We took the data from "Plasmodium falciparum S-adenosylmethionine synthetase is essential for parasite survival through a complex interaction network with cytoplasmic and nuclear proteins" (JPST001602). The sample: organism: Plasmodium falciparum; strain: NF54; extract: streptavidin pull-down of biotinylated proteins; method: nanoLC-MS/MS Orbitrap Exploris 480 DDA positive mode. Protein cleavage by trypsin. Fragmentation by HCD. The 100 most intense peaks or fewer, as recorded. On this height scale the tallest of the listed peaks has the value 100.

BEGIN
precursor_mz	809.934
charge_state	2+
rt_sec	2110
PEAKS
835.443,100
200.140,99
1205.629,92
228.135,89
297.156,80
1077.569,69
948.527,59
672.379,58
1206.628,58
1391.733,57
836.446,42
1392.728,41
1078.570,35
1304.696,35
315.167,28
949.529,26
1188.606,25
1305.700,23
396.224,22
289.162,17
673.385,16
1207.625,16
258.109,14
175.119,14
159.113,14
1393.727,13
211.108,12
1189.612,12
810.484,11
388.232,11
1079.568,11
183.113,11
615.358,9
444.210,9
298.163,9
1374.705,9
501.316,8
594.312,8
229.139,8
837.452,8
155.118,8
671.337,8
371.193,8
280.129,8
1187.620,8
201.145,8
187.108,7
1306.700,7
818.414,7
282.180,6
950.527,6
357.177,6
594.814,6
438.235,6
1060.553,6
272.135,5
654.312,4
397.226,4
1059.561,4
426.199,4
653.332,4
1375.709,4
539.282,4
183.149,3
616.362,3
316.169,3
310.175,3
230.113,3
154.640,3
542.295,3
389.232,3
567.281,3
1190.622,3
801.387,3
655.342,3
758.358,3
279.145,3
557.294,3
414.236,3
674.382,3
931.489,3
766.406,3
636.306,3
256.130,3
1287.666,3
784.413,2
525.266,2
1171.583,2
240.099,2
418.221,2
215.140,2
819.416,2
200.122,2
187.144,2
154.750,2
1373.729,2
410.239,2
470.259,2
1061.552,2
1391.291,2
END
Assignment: NLSVQEIYGNLVNR
Confidence: very strong, 99%
Mods: none
Molecular formula: C70H115N21O23
Theoretical neutral mass: 1617.8475 Da
Residues the ladder does not order: N1-L2
Interpreted peaks: 159.113 -> internal SV-CO, 175.119 -> y1, 187.108 -> internal SV, 200.140 -> a2, 201.145 -> a2 isotope, 211.108 -> b2-NH3, 228.135 -> b2, 229.139 -> b2 isotope, 230.113 -> internal QE-CO, 240.099 -> internal QE-H2O, 258.109 -> internal QE, 272.135 -> y2-NH3, 289.162 -> y2, 297.156 -> b3-H2O, 315.167 -> b3, 316.169 -> b3 isotope, 357.177 -> internal VQE, 371.193 -> internal QEI, 388.232 -> y3, 389.232 -> y3 isotope, 396.224 -> b4-H2O, 397.226 -> b4-H2O isotope, 414.236 -> b4, 418.221 -> y7++, 444.210 -> internal SVQE, 470.259 -> internal VQEI, 501.316 -> y4, 525.266 -> b5-NH3, 542.295 -> b5, 594.312 -> y10-H2O++, 594.814 -> y10-H2O++ isotope, 615.358 -> y5, 616.362 -> y5 isotope, 653.332 -> b6-H2O, 654.312 -> b6-NH3, 671.337 -> b6, 672.379 -> y6, 673.385 -> y6 isotope, 674.382 -> y6 2nd isotope, 766.406 -> b7-H2O, 784.413 -> b7, 818.414 -> y7-NH3, 819.416 -> y7-NH3 isotope, 835.443 -> y7, 836.446 -> y7 isotope, 837.452 -> y7 2nd isotope, 948.527 -> y8, 949.529 -> y8 isotope, 950.527 -> y8 2nd isotope, 1059.561 -> y9-H2O, 1077.569 -> y9, 1078.570 -> y9 isotope, 1079.568 -> y9 2nd isotope, 1187.620 -> y10-H2O, 1188.606 -> y10-NH3, 1189.612 -> y10-NH3 isotope, 1190.622 -> y10-NH3 2nd isotope, 1205.629 -> y10, 1206.628 -> y10 isotope, 1207.625 -> y10 2nd isotope, 1287.666 -> y11-NH3, 1304.696 -> y11, 1305.700 -> y11 isotope, 1306.700 -> y11 2nd isotope, 1373.729 -> y12-H2O, 1374.705 -> y12-NH3, 1375.709 -> y12-NH3 isotope, 1391.733 -> y12, 1392.728 -> y12 isotope, 1393.727 -> y12 2nd isotope